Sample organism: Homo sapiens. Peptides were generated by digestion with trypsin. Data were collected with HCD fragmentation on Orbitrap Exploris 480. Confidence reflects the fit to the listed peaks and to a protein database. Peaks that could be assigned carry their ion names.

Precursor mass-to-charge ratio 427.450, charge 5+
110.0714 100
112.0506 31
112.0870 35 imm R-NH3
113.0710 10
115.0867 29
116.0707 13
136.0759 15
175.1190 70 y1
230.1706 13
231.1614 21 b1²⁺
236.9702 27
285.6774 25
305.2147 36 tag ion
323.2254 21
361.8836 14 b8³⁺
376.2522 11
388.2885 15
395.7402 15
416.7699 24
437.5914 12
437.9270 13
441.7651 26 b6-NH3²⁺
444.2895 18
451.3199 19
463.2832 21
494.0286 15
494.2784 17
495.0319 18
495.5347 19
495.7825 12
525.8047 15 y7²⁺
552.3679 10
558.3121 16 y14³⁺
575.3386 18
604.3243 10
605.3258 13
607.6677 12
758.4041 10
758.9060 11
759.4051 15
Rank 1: [+304.2071]-RPAGGRPSPSAMGK[+304.2071]R
Confidence in the match: 60%
Alternatives: other (40%)